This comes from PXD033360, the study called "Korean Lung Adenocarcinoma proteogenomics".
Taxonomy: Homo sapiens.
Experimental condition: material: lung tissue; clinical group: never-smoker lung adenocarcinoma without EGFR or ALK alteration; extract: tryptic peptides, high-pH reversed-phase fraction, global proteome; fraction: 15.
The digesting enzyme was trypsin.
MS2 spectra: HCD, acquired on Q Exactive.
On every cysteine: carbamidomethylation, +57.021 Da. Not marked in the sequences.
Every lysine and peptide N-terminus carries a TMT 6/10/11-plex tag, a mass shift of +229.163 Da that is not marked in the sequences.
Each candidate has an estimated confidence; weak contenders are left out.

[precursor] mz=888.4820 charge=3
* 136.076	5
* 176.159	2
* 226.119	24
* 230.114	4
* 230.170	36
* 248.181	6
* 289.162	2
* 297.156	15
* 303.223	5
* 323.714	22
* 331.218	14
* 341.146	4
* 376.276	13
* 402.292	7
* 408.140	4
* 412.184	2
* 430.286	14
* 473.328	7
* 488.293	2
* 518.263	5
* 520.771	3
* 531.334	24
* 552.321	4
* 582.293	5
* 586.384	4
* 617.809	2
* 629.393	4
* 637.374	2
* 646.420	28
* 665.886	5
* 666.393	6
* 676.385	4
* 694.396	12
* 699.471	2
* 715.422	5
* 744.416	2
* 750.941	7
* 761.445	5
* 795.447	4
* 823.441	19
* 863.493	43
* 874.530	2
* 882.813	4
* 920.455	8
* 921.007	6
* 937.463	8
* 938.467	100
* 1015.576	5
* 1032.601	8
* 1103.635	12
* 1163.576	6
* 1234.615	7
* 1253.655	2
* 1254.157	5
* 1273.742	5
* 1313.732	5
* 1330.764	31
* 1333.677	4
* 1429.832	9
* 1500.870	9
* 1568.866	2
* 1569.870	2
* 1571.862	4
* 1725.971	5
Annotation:
- 376.276: y1 +K
- 646.420: y3 +NR
- 323.714: y3++
- 761.445: y4 +D
- 874.530: y5 +L
- 1032.601: y7 +SA
- 1103.635: y8 +A
- 552.321: y8++
- 1273.742: y10 +GL
- 637.374: y10++
- 1330.764: y11 +G
- 665.886: y11++
- 1429.832: y12 +V
- 715.422: y12++
- 1500.870: y13 +A
- 750.941: y13++
- 1725.971: y15 +PQ
- 863.493: y15++
- 921.007: y16++ +D
- 331.218: b1 +T
- 430.286: b2 +V
- 531.334: b3 +T
- 694.396: b4 +Y
- 823.441: b5 +E
- 938.467: b6 +D
- 1163.576: b8 +PQ
- 1234.615: b9 +A
- 1333.677: b10 +V
- 629.393: y3-NH3
- 744.416: y4-NH3
- 1015.576: y7-NH3
- 1313.732: y11-NH3
- 676.385: b4-H2O
- 920.455: b6-H2O
- 303.223: a1
- 402.292: a2
- 795.447: a5
- 882.813: parent-NH3+++
- 226.119: internal PQ
- 230.114: internal ASA
- 297.156: internal PQA
- 341.146: internal DPQ
- 408.140: internal YED
- 412.184: internal DPQA
- 136.076: imm Y
- 230.170: intact tag
- 666.393: y11++ isotope
First choice: TVTYEDPQAVGGLASALDNRK
Estimated confidence: confident
Modified residues: only the fixed ones | Molecular formula: C110[13C]8H193N29[15N]2O38 | Calculated monoisotopic mass: 2662.4332 Da | Precursor mass error: -3.4 ppm | Matched intensity: 90% | Cleavages seen: 16 of 20 | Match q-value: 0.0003 | Source protein: TOM1-like protein 2 (TOM1L2, Q6ZVM7) | Residues: 401-421 | Organism: Homo sapiens